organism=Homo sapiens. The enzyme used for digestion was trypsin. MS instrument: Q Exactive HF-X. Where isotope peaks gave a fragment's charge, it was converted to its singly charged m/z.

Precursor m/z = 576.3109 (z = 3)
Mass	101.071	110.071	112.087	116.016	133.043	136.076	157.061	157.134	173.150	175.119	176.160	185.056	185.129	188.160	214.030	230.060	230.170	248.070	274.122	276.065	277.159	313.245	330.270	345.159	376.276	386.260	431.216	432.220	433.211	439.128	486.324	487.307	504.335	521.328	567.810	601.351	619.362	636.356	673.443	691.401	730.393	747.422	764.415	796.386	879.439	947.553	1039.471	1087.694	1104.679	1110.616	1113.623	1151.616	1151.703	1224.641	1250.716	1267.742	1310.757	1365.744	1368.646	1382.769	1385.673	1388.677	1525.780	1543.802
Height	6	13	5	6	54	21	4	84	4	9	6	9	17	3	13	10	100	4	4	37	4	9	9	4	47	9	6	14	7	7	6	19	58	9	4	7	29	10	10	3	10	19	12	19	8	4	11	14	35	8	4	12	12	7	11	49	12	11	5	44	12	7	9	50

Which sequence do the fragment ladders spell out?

The precursor at m/z 576.3109 with charge 3+ has a neutral mass of 1725.911 Da.

The y ladder begins at 19.018 (water plus a proton) and is read from the C-terminus:
y1 376.276: +357.258 = K(+229.16)
y2 504.335: +128.059 = Q
y3 619.362: +115.027 = D
y4 747.422: +128.060 = Q
y5 1104.679: +357.257 = K(+229.16)
y6 1267.742: +163.063 = Y
y7 1382.769: +115.027 = D
Intact peptide (MH+) less the final y ion: 344.15 = residues not identified by this step

Start at 1.007 (a proton) and follow the b series from the N-terminus:
b2 185.129: +184.122 = a gap that could be A + L/I
b3 345.159: +160.030 = C(+57.02)

What the steps support is {184.122}C(+57.02)DYK(+229.16)QDQK(+229.16); they leave the rest open.

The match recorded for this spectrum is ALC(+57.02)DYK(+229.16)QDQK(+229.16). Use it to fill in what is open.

Gap 184.122 -> AL (184.121)
Its calculated mass is 1725.913 Da, and the precursor gives 1725.911.

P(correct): 0.99
Annotation: 376.276 (y1), 504.335 (y2), 619.362 (y3), 747.422 (y4), 1104.679 (y5), 1267.742 (y6), 1382.769 (y7), 185.129 (b2), 345.159 (b3), 486.324 (y2-H2O), 487.307 (y2-NH3), 601.351 (y3-H2O), 730.393 (y4-NH3), 1250.716 (y6-NH3), 1365.744 (y7-NH3), 1525.780 (y8-NH3), 157.134 (a2), 248.070 (int(C(+57.02)D-CO)), 274.122 (int(LC(+57.02))), 276.065 (int(C(+57.02)D)), 439.128 (int(C(+57.02)DY)), 521.328 (int(YK(+229.16))), 636.356 (int(DYK(+229.16))), 764.415 (int(DYK(+229.16)Q)), 796.386 (int(C(+57.02)DYK(+229.16))), 101.071 (imm(Q)), 133.043 (imm(C(cam))), 136.076 (imm(Y)), 230.170 (whole tag)